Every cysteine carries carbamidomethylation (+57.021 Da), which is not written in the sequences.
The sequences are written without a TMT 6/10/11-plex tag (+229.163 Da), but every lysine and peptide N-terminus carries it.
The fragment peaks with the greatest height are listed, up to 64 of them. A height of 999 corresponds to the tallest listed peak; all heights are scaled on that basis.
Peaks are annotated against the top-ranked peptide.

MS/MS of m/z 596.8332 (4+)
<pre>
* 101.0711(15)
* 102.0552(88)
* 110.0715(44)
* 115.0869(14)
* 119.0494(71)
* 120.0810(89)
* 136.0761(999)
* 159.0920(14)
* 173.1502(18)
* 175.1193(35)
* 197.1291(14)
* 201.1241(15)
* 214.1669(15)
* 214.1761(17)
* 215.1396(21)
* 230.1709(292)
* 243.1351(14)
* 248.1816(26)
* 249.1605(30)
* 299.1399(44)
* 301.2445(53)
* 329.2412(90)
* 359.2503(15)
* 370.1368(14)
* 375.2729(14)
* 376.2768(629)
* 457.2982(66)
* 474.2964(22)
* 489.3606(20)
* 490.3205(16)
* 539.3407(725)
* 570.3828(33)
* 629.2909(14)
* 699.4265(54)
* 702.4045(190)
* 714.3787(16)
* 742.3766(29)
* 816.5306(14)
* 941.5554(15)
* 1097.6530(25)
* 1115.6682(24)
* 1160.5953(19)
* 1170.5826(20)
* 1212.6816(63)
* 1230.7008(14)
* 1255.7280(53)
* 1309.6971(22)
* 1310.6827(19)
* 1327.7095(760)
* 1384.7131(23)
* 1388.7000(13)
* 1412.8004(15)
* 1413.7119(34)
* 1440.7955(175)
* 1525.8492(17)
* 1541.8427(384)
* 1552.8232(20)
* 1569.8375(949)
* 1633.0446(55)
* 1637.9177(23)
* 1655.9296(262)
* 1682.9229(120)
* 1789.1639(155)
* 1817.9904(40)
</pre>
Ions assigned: 376.2768 y1, 539.3407 y2, 702.4045 y3, 329.2412 b1, 457.2982 b2, 570.3828 b3, 699.4265 b4, 941.5554 b6, 1097.6530 b7, 1212.6816 b8, 1327.7095 b9, 1440.7955 b10, 1569.8375 b11, 1682.9229 b12, 359.2503 y1-NH3, 1309.6971 b9-H2O, 1310.6827 b9-NH3, 1552.8232 b11-NH3, 301.2445 a1, 1412.8004 a10, 1541.8427 a11, 215.1396 internal LE-CO, 243.1351 internal LE, 101.0711 imm Q, 102.0552 imm E, 136.0761 imm Y, 230.1709 intact tag
Peptide candidates:
  VQLEELRDDLELYYK	0.99
Molecular formula: C103[13C]8H176N22[15N]2O33
Precursor error: -0.2 ppm
Bond coverage: 13 of 14
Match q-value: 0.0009
Source protein: Conserved oligomeric Golgi complex subunit 2 (COG2, Q14746)
Taxon: Homo sapiens
Measured neutral mass: 2383.304 Da

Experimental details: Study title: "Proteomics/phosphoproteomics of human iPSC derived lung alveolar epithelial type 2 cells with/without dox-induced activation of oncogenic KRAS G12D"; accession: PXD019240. The origin of the sample is Homo sapiens. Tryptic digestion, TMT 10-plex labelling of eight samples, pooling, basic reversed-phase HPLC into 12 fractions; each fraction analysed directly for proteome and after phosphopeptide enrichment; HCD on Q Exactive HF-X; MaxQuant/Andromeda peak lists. Recorded for this sample: strain: iPSC line with NKX2-1 GFP and SFTPC tdTomato reporters; material: iPSC-derived alveolar epithelial type 2 cells; genotype: doxycycline-inducible KRAS G12D in AAVS1; extract: whole proteome; tmt mix: doxycycline vs vehicle. The peptides come from proteins digested with trypsin. Data were collected on Q Exactive HF-X. Fragment peaks have been charge-reduced to 1+ wherever their charge could be determined.